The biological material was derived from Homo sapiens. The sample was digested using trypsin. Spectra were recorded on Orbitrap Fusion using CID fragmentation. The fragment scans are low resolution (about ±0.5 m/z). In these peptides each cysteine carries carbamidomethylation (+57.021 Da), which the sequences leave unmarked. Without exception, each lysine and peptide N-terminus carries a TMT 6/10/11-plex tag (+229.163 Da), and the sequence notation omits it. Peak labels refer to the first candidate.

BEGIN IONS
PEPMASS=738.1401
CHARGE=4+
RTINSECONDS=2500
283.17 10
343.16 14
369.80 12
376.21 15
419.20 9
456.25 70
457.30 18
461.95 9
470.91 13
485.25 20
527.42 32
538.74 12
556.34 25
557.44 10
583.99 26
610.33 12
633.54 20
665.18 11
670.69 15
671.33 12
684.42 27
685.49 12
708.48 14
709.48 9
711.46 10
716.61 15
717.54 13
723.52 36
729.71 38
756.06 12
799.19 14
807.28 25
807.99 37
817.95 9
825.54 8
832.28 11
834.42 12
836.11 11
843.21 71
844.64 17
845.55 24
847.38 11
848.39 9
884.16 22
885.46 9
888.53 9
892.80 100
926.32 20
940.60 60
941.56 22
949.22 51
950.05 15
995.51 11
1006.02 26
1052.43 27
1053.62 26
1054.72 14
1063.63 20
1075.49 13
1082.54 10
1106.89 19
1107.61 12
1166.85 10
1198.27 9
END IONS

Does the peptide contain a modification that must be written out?
The answer is no.

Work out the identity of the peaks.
{"y3 +MLR": 419.20, "y4 +H": 556.34, "y5 +Q": 684.42, "y6 +Y": 847.38, "y8 +NN": 1075.49, "y13^2+": 843.21, "y14^2+ +V": 892.80, "y15^2+ +L": 949.22, "y18^2+ +SDL": 1106.89, "b2 +LL": 456.25, "b6": 825.54, "b7 +D": 940.60, "b8^2+ +L": 527.42, "b9 +L": 1166.85, "b17^2+": 1052.43, "b14-H2O^2+": 836.11, "b2 M+1": 457.30, "y4 M+1": 557.44, "y5 M+1": 685.49, "b7 M+1": 941.56}

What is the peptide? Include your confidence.
LLPGQSDLLVAHNTWNNYQHMLR [99%]

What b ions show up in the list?
b2, b6, b7, b8, b9 and b17.

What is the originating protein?
Putative phospholipase B-like 2 (PLBD2, Q8NHP8), residues 250 to 272.

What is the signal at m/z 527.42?
Ion b8^2+ is the peak at m/z 527.42: the first 8 residues (LLPGQSDL), charge 2+.